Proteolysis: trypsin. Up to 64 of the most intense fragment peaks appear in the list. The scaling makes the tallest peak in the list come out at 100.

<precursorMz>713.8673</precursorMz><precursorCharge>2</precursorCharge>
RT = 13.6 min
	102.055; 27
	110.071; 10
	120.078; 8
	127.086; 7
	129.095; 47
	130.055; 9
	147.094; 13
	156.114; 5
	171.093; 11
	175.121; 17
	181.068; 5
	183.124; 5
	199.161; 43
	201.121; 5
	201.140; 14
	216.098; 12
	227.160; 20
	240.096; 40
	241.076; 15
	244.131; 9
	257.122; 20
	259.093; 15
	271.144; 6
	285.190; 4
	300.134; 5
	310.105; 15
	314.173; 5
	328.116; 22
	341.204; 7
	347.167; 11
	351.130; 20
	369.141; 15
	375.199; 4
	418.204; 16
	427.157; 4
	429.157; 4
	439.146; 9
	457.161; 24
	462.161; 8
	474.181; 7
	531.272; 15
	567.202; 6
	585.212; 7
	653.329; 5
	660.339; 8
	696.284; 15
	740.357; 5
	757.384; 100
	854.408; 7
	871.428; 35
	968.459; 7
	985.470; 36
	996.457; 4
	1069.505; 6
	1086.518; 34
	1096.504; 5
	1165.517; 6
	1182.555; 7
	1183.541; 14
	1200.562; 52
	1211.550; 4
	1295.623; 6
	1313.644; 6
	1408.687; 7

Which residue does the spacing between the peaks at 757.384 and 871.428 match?
For a gap of 114.044, the match is asparagine (N), with residue mass 114.043.

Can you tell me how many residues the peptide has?
13 residues long.

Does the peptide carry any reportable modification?
No, none to report.

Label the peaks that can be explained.
175.121: y1, 347.167: y3, 418.204: y4, 757.384: y7, 871.428: y8, 985.470: y9, 1086.518: y10, 1200.562: y11, 1313.644: y12, 740.357: y7-17, 854.408: y8-17, 1182.555: y11-18, 1183.541: y11-17, 653.329: b6-17, 314.173: int(ELA), 102.055: imm E

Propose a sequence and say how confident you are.
ILNTNNPELAGDR (99%)

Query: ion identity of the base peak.
The peak at m/z 757.384 is assigned to y7, which represents the last 7 residues (PELAGDR), charge 1+.

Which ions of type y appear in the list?
y1, y3, y4, y7, y8, y9, y10, y11 and y12.